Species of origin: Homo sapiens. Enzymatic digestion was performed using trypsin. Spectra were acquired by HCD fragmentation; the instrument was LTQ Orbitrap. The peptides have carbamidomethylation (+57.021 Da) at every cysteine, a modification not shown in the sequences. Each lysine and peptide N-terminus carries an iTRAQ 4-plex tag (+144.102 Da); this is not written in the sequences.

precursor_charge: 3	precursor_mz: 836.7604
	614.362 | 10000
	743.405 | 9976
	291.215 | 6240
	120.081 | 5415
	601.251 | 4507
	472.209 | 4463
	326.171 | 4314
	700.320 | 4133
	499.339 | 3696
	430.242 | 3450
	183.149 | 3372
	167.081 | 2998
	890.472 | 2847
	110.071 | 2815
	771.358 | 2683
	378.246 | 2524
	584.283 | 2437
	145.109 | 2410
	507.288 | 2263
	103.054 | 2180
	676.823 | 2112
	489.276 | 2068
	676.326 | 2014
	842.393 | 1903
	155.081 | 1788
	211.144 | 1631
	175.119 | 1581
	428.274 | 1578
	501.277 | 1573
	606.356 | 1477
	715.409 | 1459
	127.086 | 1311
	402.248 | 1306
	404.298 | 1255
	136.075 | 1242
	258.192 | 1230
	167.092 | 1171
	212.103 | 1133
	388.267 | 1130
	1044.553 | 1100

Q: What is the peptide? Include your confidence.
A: LLQDEFPGIPSPLDAAVECHR - 0.99

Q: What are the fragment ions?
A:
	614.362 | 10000 [b4]
	743.405 | 9976 [b5]
	291.215 | 6240 [none]
	120.081 | 5415 [immonium F]
	601.251 | 4507 [y4]
	472.209 | 4463 [y3]
	326.171 | 4314 [int(PLD)]
	700.320 | 4133 [y5]
	499.339 | 3696 [b3]
	430.242 | 3450 [none]
	183.149 | 3372 [int(IP-28)]
	167.081 | 2998 [none]
	890.472 | 2847 [b6]
	110.071 | 2815 [immonium H]
	771.358 | 2683 [y6]
	378.246 | 2524 [none]
	584.283 | 2437 [y10^2]
	145.109 | 2410 [cleaved tag]
	507.288 | 2263 [none]
	103.054 | 2180 [none]
	676.823 | 2112 [y12^2+i]
	489.276 | 2068 [none]
	676.326 | 2014 [y12^2]
	842.393 | 1903 [y7]
	155.081 | 1788 [int(PG)]
	211.144 | 1631 [int(IP)]
	175.119 | 1581 [y1]
	428.274 | 1578 [none]
	501.277 | 1573 [none]
	606.356 | 1477 [none]
	715.409 | 1459 [a5]
	127.086 | 1311 [int(PG-28)]
	402.248 | 1306 [none]
	404.298 | 1255 [none]
	136.075 | 1242 [none]
	258.192 | 1230 [b1]
	167.092 | 1171 [none]
	212.103 | 1133 [none]
	388.267 | 1130 [none]
	1044.553 | 1100 [b8]

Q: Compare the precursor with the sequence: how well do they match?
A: Referenced to the computed m/z of 836.7606, the error is -0.3 ppm.